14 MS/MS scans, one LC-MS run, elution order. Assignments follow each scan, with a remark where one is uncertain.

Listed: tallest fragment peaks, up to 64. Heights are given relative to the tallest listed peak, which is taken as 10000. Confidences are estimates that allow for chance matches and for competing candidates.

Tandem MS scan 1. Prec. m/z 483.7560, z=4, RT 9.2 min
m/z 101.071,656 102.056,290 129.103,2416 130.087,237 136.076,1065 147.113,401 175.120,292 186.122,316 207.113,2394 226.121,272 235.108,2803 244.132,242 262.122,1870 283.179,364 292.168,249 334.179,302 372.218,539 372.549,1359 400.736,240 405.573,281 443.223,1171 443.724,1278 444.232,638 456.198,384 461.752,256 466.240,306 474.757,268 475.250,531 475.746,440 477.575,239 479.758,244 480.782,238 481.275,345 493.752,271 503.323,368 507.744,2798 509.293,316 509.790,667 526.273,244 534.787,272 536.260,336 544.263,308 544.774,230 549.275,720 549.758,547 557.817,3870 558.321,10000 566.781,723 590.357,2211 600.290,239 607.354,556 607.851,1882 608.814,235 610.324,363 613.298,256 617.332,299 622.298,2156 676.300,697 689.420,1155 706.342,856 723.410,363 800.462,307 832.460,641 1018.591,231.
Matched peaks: 147.113 [y1]; 503.323 [y4]; 590.357 [y5]; 689.420 [y6]; 443.223 [b8++]; 507.744 [b9++]; 622.298 [b11++]; 129.103 [y1-H2O]; 130.087 [y1-NH3]; 800.462 [y7-NH3]; 549.758 [b10-NH3++]; 613.298 [b11-H2O++]; 706.342 [b13-H2O++]; 101.071 [immonium Q]; 102.056 [immonium E]; 443.724 [b8++ iso1]
Best candidate: REM[Oxidation]GRPAAETQVSDKIK
Certainty: 90%

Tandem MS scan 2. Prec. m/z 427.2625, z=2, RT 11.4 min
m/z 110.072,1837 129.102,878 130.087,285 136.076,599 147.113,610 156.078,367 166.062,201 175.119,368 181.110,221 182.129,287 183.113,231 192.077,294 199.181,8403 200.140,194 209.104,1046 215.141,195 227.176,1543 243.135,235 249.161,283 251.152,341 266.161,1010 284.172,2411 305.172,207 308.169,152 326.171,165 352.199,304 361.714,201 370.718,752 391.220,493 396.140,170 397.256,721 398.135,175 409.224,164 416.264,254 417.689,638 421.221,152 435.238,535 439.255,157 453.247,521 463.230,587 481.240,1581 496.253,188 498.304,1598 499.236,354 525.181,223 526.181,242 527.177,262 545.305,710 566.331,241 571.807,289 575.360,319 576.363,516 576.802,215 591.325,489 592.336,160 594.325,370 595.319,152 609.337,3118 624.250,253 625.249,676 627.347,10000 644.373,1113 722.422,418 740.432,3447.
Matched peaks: 147.113 [y1]; 284.172 [y2]; 397.256 [y3]; 498.304 [y4]; 627.347 [y5]; 740.432 [y6]; 370.718 [y6++]; 227.176 [b2]; 129.102 [y1-H2O]; 130.087 [y1-NH3]; 266.161 [y2-H2O]; 609.337 [y5-H2O]; 305.172 [y5-H2O++]; 722.422 [y6-H2O]; 361.714 [y6-H2O++]; 439.255 [b4-H2O]; 199.181 [a2]; 215.141 [int TL]; 243.135 [int IE]; 251.152 [int LH]; 352.199 [int TLH]; 481.240 [int ETLH]; 110.072 [immonium H]
Best candidate: LIETLHK
Certainty: 99%

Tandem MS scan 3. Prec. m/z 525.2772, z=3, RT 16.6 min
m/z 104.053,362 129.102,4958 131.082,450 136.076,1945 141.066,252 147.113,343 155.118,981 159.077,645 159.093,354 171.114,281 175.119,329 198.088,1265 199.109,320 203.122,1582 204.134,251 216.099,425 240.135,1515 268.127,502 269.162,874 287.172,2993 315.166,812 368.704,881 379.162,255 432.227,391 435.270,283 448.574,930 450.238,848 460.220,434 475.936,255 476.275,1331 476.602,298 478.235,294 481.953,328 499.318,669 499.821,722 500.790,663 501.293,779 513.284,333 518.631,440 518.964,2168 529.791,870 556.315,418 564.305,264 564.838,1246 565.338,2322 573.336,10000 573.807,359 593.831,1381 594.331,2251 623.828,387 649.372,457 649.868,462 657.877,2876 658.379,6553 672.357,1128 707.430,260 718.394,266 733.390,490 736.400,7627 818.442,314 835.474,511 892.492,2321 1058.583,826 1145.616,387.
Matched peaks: 147.113 [y1]; 476.275 [y4]; 1058.583 [y9]; 529.791 [y9++]; 1145.616 [y10]; 623.828 [y11++]; 672.357 [y12++]; 448.574 [y12+++]; 129.102 [y1-H2O]; 564.305 [y10-H2O++]; 203.122 [a2]; 104.053 [immonium M]
Best candidate: VMPTSPEVEKESLK
Certainty: 90%
Probably co-isolated: GTGVYPSTIR [z=2] - 159.077 [b2]; 175.119 [y1]; 216.099 [b3]; 315.166 [b4]; 573.336 [y5]; 736.400 [y6]; 835.474 [y7]; 892.492 [y8]

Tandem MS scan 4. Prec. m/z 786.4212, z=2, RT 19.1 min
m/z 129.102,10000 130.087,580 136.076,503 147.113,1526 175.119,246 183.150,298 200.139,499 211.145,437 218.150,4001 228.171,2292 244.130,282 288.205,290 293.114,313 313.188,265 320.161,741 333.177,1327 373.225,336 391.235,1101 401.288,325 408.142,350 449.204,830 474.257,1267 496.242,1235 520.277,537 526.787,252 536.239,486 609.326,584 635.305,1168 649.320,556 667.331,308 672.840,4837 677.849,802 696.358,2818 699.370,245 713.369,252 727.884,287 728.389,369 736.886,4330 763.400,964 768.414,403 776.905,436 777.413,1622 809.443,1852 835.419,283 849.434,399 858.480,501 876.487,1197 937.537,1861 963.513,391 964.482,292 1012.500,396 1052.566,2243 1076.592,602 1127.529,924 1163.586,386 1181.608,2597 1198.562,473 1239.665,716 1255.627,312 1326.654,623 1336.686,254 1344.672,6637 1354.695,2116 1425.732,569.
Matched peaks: 147.113 [y1]; 218.150 [y2]; 333.177 [y3]; 496.242 [y4]; 609.326 [y5]; 696.358 [y6]; 809.443 [y7]; 937.537 [y8]; 1052.566 [y9]; 526.787 [y9++]; 1181.608 [y10]; 1344.672 [y11]; 672.840 [y11++]; 736.886 [y12++]; 228.171 [b2]; 391.235 [b3]; 520.277 [b4]; 635.305 [b5]; 763.400 [b6]; 876.487 [b7]; 963.513 [b8]; 1076.592 [b9]; 1239.665 [b10]; 1354.695 [b11]; 677.849 [b11++]; 1425.732 [b12]; 713.369 [b12++]; 129.102 [y1-H2O]; 130.087 [y1-NH3]; 200.139 [y2-H2O]; 1326.654 [y11-H2O]; 727.884 [y12-H2O++]; 211.145 [b2-NH3]; 373.225 [b3-H2O]; 858.480 [b7-H2O]; 1336.686 [b11-H2O]; 777.413 [parent-H2O++]; 244.130 [int DK]; 293.114 [int YE]; 408.142 [int YED]; 536.239 [int KYED]; 136.076 [immonium Y]; 728.389 [y12-H2O++ iso1]
Best candidate: VKYEDKISLYDAK
Certainty: 99%

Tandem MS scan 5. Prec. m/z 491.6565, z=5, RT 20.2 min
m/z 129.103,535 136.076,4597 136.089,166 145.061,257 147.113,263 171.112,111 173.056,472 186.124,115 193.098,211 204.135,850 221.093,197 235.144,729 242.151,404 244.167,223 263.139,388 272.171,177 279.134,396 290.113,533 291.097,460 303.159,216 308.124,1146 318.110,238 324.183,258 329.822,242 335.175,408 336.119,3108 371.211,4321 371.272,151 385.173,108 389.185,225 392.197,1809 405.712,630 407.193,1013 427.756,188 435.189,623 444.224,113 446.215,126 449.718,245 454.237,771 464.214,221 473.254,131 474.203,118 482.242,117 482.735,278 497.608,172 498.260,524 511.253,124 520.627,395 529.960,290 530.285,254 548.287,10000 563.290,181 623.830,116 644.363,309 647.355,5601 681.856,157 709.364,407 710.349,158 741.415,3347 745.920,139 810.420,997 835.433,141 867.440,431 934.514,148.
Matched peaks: 709.364 [y6]; 810.420 [y7]; 405.712 [y7++]; 454.237 [y8++]; 303.159 [y8+++]; 511.253 [y9++]; 171.112 [b2]; 835.433 [b7]; 934.514 [b8]; 681.856 [b12++]; 548.287 [y4-NH3]; 389.185 [int MKE]; 136.076 [immonium Y]
Best candidate: LGMKELYVKNEGANPTGSFKDR
Certainty: 90%

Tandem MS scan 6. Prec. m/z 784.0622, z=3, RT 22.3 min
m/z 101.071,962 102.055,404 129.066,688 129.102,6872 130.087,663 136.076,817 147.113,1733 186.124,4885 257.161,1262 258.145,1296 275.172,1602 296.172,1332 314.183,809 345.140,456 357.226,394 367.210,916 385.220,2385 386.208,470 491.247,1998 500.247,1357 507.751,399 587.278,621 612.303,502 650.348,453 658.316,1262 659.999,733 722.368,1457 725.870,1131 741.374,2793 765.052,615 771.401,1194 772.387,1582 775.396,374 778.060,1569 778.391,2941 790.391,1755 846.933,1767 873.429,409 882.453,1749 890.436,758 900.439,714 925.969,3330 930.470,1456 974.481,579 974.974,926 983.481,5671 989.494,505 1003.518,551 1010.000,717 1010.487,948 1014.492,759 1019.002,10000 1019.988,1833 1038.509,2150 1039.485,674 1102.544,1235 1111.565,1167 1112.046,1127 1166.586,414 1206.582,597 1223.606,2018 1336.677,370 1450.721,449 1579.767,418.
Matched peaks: 147.113 [y1]; 275.172 [y2]; 491.247 [y4]; 890.436 [y7]; 1003.518 [y8]; 1166.586 [y9]; 1223.606 [y10]; 612.303 [y10++]; 1336.677 [y11]; 1450.721 [y12]; 725.870 [y12++]; 1579.767 [y13]; 790.391 [y13++]; 846.933 [y14++]; 882.453 [y15++]; 925.969 [y16++]; 983.481 [y17++]; 1019.002 [y18++]; 1111.565 [y20++]; 741.374 [y20+++]; 765.052 [y21+++]; 129.066 [b2]; 314.183 [b4]; 385.220 [b5]; 500.247 [b6]; 587.278 [b7]; 658.316 [b8]; 771.401 [b9]; 386.208 [b9++]; 900.439 [b10]; 1014.492 [b11]; 507.751 [b11++]; 930.470 [b18++]; 1038.509 [b20++]; 1102.544 [b21++]; 129.102 [y1-H2O]; 130.087 [y1-NH3]; 257.161 [y2-H2O]; 258.145 [y2-NH3]; 1206.582 [y10-NH3]; 974.481 [y17-H2O++]; 974.974 [y17-NH3++]; 1010.000 [y18-H2O++]; 1010.487 [y18-NH3++]; 296.172 [b4-H2O]; 367.210 [b5-H2O]; 722.368 [b15-NH3++]; 101.071 [a2]; 357.226 [a5]; 778.060 [parent-H2O+++]; 778.391 [parent-NH3+++]; 186.124 [int GK]; 345.140 [int SEQ]; 102.055 [immonium E]; 136.076 [immonium Y]
Best candidate: GAGKADSAIENLGYIRQDSEQK
Certainty: 50%
Other candidates: GAGKADSAIENIGYIRQDSEQK, probability 50%

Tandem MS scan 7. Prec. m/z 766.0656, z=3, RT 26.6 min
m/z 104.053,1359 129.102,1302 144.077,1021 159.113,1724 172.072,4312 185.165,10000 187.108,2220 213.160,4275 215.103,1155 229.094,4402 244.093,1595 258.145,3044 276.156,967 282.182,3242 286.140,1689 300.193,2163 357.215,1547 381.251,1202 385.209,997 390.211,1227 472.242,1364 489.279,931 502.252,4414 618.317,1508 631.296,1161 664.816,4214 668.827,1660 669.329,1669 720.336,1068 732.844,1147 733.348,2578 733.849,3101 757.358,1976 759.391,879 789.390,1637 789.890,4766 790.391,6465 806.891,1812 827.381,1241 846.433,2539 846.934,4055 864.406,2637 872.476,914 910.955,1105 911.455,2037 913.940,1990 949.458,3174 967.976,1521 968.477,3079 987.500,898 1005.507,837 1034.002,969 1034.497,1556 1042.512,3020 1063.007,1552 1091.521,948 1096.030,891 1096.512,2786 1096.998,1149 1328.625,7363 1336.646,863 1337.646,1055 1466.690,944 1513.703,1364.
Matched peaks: 276.156 [y2]; 502.252 [y4]; 631.296 [y5]; 759.391 [y6]; 872.476 [y7]; 987.500 [y8]; 1328.625 [y11]; 664.816 [y11++]; 1513.703 [y13]; 757.358 [y13++]; 806.891 [y14++]; 864.406 [y15++]; 913.940 [y16++]; 949.458 [y17++]; 1042.512 [y19++]; 213.160 [b2]; 300.193 [b3]; 129.102 [y1-H2O]; 258.145 [y2-H2O]; 720.336 [y12-NH3++]; 1034.002 [y19-NH3++]; 282.182 [b3-H2O]; 381.251 [b4-H2O]; 185.165 [a2]; 159.113 [int SV-CO]; 187.108 [int SV]; 215.103 [int VD]; 286.140 [int AVD]; 357.215 [int DLK]; 385.209 [int VAVD]; 472.242 [int DDLK]; 1034.497 [y19-NH3++ iso1]
Best candidate: VISVAVDVGQPEDDLKEPEEK
Certainty: 90%

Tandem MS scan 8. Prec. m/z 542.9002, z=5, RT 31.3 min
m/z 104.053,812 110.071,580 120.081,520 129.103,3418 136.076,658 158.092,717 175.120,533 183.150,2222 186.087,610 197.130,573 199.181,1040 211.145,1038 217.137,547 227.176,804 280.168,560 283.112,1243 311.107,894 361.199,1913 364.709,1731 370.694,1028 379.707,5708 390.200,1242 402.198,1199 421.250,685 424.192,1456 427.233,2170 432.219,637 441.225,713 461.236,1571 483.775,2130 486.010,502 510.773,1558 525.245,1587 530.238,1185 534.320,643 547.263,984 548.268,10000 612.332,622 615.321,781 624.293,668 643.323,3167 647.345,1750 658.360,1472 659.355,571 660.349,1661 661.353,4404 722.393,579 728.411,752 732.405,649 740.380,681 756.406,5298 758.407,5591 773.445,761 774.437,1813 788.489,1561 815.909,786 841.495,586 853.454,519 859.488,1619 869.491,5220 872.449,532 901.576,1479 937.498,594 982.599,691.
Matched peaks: 624.293 [y5]; 441.225 [y7++]; 661.353 [y11++]; 815.909 [y14++]; 872.449 [y15++]; 647.345 [y17+++]; 658.360 [b6]; 129.103 [y1-H2O]; 432.219 [y7-H2O++]; 217.137 [a2]; 104.053 [immonium M]; 110.071 [immonium H]; 120.081 [immonium F]
Best candidate: MLDKGLIPVIHGDIVIDEKTDNFK
Certainty: 90%
Probably co-isolated: GSTFHIILPISAKDQ [z=3] - 390.200 [y3]; 461.236 [y4]; 530.238 [b5]; 548.268 [y5]; 643.323 [b6]; 756.406 [b7]; 758.407 [y7]; 869.491 [b8]

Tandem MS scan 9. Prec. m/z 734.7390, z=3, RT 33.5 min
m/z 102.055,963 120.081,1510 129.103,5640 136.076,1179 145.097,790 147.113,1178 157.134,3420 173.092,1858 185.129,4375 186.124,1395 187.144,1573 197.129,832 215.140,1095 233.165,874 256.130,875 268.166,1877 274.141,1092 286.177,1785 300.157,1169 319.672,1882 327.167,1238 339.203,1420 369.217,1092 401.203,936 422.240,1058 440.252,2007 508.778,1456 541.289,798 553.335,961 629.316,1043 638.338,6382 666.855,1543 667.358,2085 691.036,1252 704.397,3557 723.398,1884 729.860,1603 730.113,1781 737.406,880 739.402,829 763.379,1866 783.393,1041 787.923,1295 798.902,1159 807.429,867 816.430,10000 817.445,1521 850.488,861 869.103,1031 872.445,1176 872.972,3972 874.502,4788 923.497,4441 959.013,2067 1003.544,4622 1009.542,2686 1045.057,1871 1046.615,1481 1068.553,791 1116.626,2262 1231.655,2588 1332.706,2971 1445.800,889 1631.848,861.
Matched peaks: 147.113 [y1]; 145.097 [y3++]; 704.397 [y7]; 874.502 [y9]; 1003.544 [y10]; 1116.626 [y11]; 1231.655 [y12]; 1332.706 [y13]; 666.855 [y13++]; 1445.800 [y14]; 723.398 [y14++]; 787.923 [y15++]; 1631.848 [y16]; 816.430 [y16++]; 872.972 [y17++]; 923.497 [y18++]; 959.013 [y19++]; 1009.542 [y20++]; 1045.057 [y21++]; 185.129 [b2]; 286.177 [b3]; 129.103 [y1-H2O]; 807.429 [y16-H2O++]; 268.166 [b3-H2O]; 339.203 [b4-H2O]; 440.252 [b5-H2O]; 553.335 [b6-H2O]; 739.402 [b8-H2O]; 1068.553 [b11-H2O]; 157.134 [a2]; 173.092 [int AT]; 187.144 [int TI-CO]; 197.129 [int TI-H2O]; 215.140 [int TI]; 256.130 [int TAT-H2O]; 274.141 [int TAT]; 300.157 [int IGE]; 401.203 [int TIGE]; 102.055 [immonium E]; 667.358 [y13++ iso1]
Best candidate: IATATIGELTDIEGISEKAAAK
Certainty: 99%

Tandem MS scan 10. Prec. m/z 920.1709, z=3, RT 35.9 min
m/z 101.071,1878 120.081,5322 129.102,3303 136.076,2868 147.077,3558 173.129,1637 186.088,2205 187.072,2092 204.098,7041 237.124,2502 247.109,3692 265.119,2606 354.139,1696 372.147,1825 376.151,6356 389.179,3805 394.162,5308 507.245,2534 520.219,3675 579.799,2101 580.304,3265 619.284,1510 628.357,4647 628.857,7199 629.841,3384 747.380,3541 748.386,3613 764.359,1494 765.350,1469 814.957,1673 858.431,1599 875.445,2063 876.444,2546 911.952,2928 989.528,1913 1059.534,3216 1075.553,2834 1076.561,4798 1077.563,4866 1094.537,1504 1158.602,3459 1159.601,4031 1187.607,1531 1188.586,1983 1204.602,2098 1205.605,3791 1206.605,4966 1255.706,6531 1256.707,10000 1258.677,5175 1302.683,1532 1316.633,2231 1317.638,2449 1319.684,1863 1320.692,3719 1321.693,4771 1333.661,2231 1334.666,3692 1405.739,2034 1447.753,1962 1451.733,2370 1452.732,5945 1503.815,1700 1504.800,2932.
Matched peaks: 1255.706 [y12]; 628.357 [y12++]; 1059.534 [b11]; 1158.602 [b12]; 579.799 [b12++]; 1503.815 [b15]; 129.102 [y1-H2O]; 1256.707 [y24-NH3++]; 120.081 [immonium F]; 1159.601 [b12 iso1]
Best candidate: GGDGIARIDGFVVFVPNAEKGSVINVK
Certainty: 60%
Probably co-isolated: YTELQESLQKVMGQGQ [z=2] - 147.077 [y1]; 204.098 [y2]; 265.119 [b2]; 389.179 [y4]; 394.162 [b3]; 507.245 [b4]; 520.219 [y5]; 875.445 [y8]; 1204.602 [y11]

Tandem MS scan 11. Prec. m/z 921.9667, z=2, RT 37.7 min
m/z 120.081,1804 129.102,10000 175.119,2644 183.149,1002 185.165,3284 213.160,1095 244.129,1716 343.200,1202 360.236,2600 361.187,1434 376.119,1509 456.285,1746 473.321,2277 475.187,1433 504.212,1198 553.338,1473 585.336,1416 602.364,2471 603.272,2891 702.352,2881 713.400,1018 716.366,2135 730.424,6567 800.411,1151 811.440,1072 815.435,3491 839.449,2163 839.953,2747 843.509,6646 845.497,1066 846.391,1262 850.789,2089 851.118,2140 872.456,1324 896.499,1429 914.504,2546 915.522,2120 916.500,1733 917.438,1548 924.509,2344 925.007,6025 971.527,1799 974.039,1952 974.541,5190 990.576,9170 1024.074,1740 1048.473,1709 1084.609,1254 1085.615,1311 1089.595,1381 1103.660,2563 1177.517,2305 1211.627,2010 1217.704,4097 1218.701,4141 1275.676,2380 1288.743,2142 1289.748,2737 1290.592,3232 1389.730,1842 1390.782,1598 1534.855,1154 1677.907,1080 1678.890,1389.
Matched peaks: 175.119 [y1]; 361.187 [y3]; 846.391 [y8]; 917.438 [y9]; 1048.473 [y10]; 1177.517 [y11]; 1290.592 [y12]; 800.411 [y15++]; 244.129 [b2]; 553.338 [b5]
Best candidate: KDPLVLEMAAEVADGER
Certainty: 90%
Probably co-isolated: LVKDEMVVGLGSGSTANLFIQELGKR [z=3] - 213.160 [b2]; 360.236 [y3]; 456.285 [b4]; 473.321 [y4]; 602.364 [y5]; 716.366 [b6]; 730.424 [y6]; 815.435 [b7]; 843.509 [y7]; 914.504 [b8]; 971.527 [b9]; 990.576 [y8]; 1084.609 [b10]; 1103.660 [y9]; 1217.704 [y10]; 1288.743 [y11]

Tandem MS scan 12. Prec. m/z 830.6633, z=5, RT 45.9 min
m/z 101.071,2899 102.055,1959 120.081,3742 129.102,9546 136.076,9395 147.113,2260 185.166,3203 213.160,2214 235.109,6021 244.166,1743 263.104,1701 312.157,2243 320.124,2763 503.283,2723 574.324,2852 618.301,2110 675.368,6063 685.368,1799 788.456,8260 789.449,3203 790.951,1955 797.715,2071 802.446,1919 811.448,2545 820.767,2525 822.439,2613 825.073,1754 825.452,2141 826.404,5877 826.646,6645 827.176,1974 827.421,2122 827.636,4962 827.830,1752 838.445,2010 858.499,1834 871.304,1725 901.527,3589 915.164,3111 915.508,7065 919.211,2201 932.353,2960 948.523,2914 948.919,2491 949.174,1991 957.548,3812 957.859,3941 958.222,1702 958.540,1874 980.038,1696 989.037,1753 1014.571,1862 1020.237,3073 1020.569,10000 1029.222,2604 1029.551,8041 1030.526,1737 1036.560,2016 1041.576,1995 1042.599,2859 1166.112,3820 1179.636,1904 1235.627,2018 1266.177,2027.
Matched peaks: 147.113 [y1]; 503.283 [y4]; 574.324 [y5]; 675.368 [y6]; 788.456 [y7]; 901.527 [y8]; 1179.636 [y10]; 213.160 [b2]; 1041.576 [b10]; 915.508 [b17++]; 980.038 [b18++]; 1036.560 [b19++]; 811.448 [b22+++]; 915.164 [b25+++]; 1029.222 [b28+++]; 129.102 [y1-H2O]; 1030.526 [y18-H2O++]; 185.166 [a2]; 312.157 [int PVD]; 101.071 [immonium Q]; 102.055 [immonium E]; 136.076 [immonium Y]; 1029.551 [b28+++ iso1]
Best candidate: VIIGAIHEAHKGILYVDEIKTMPVDVQDYILTALQDK
Certainty: 45%
Other candidates: VILGAIHEAHKGILYVDEIKTMPVDVQDYILTALQDK, probability 45%

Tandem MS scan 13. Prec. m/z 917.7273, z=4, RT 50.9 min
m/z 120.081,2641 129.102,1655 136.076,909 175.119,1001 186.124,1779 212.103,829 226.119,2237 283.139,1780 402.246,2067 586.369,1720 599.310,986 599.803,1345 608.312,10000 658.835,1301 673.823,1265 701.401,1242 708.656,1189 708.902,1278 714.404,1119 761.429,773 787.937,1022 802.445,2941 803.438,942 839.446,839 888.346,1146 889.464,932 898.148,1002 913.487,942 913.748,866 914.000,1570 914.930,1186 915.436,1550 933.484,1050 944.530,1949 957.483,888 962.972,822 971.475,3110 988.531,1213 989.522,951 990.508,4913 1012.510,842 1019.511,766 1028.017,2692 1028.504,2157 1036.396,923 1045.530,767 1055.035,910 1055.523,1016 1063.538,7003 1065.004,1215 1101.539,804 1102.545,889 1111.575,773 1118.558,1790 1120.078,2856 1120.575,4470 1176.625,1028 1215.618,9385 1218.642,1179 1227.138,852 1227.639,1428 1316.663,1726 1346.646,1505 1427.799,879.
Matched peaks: 175.119 [y1]; 402.246 [y4]; 586.369 [y6]; 701.401 [y7]; 802.445 [y8]; 933.484 [y9]; 990.508 [y10]; 1118.558 [y11]; 1215.618 [y12]; 608.312 [y12++]; 1316.663 [y13]; 658.835 [y13++]; 889.464 [b7]; 988.531 [b8]; 1346.646 [b11]; 673.823 [b11++]; 914.930 [b16++]; 971.475 [b17++]; 1028.017 [b18++]; 1063.538 [b19++]; 1120.078 [b20++]; 1176.625 [b21++]; 1227.138 [b22++]; 1101.539 [y11-NH3]; 599.310 [y12-H2O++]; 599.803 [y12-NH3++]; 962.972 [b17-NH3++]; 1019.511 [b18-NH3++]; 1055.035 [b19-NH3++]; 1111.575 [b20-NH3++]; 1218.642 [b22-NH3++]; 212.103 [int PN]; 226.119 [int PQ]; 283.139 [int PQG]; 120.081 [immonium F]; 136.076 [immonium Y]; 915.436 [b16++ iso1]; 1102.545 [y11-NH3 iso1]; 1120.575 [b20++ iso1]; 1227.639 [b22++ iso1]
Best candidate: YKHAFELVENDPNVDGLLAILTPQGMTDALGVAR
Certainty: 99%

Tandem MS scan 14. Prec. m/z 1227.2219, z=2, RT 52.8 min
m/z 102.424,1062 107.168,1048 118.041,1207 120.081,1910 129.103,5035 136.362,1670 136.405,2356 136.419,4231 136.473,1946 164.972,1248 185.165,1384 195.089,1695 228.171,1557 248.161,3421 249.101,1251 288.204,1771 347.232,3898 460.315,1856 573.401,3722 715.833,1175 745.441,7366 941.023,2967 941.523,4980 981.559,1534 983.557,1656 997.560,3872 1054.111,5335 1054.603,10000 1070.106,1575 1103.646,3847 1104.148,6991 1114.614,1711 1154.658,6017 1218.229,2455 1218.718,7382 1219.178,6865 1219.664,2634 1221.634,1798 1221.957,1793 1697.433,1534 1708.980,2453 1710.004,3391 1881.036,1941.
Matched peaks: 248.161 [y2]; 347.232 [y3]; 460.315 [y4]; 573.401 [y5]; 745.441 [y7]; 228.171 [b2]; 1154.658 [b10]; 1708.980 [b15]; 1881.036 [b17]; 941.023 [b17++]; 997.560 [b18++]; 1054.111 [b19++]; 1103.646 [b20++]; 129.103 [y1-H2O]; 1218.229 [parent-H2O++]; 1218.718 [parent-NH3++]; 941.523 [b17++ iso1]; 1054.603 [b19++ iso1]; 1104.148 [b20++ iso1]
Best candidate: VKIISEIEEIGRILDGDILVTK
Certainty: 90%

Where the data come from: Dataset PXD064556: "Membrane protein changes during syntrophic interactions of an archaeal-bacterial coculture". Species listed for the study: Nitratidesulfovibrio vulgaris str. Hildenborough and Methanococcus maripaludis S2. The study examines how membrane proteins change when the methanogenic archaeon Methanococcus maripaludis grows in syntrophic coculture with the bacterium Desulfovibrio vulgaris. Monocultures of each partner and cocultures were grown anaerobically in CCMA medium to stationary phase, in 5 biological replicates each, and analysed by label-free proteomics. Experimental condition: treatment: monoculture; material: whole cells; medium: CCMA medium, anaerobic, 37 °C; time: stationary phase. Protease: trypsin. The spectra come from Orbitrap Exploris 480, and fragmentation was by HCD.